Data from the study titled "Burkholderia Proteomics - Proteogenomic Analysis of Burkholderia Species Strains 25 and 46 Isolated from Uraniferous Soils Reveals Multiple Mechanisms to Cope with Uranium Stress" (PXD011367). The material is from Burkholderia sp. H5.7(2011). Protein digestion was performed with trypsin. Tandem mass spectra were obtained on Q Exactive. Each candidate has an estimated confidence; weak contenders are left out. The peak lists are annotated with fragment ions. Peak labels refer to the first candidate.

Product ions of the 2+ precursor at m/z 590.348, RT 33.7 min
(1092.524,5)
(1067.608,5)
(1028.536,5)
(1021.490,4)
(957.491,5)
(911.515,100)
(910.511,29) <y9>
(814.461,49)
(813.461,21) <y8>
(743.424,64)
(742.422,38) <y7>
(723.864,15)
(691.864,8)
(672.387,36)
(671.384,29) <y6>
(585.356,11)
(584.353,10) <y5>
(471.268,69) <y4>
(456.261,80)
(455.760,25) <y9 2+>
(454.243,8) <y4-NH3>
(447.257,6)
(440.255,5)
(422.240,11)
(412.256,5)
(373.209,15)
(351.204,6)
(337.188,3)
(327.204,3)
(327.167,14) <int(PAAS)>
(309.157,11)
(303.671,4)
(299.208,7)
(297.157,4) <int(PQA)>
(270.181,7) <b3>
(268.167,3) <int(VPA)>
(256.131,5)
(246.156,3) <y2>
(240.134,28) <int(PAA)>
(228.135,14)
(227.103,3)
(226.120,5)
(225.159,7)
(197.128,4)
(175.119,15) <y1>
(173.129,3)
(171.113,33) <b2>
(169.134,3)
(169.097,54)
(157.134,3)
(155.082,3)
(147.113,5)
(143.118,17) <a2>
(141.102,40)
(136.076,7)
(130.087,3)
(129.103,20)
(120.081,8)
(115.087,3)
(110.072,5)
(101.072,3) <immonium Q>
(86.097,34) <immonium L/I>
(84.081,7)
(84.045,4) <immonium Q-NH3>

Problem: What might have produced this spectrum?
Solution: {"IGVPAASIPQAR": "almost certain"}

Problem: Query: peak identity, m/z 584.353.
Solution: m/z 584.353 = y5; the last 5 residues (IPQAR), charge 1+.